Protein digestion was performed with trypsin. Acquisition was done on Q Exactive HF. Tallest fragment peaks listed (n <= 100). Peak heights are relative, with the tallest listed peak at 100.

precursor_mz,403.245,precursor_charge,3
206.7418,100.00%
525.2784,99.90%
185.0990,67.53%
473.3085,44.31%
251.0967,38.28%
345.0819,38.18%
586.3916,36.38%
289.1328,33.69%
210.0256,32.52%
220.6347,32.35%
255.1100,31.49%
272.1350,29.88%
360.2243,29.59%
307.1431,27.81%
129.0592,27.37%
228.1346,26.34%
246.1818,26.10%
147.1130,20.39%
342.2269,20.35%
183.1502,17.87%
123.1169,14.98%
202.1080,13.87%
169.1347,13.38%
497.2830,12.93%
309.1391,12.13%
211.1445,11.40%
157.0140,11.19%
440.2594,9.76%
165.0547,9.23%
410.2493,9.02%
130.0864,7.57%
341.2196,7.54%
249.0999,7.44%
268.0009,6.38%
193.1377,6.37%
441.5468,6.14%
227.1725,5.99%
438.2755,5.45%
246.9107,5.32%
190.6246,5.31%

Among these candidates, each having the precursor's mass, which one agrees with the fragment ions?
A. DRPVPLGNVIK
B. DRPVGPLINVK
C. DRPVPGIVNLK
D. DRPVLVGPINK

B

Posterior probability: 99%
Matched peaks: 147.1130: y1; 246.1818: y2; 360.2243: y3; 473.3085: y4; 586.3916: y5; 342.2269: y6^2+; 272.1350: b2; 185.0990: b3^2+; 525.2784: b5; 130.0864: y1-NH3; 255.1100: b2-NH3; 497.2830: a5; 183.1502: int. PL-CO; 211.1445: int. PL; 228.1346: int. IN; 341.2196: int. LIN; 410.2493: int. RPVG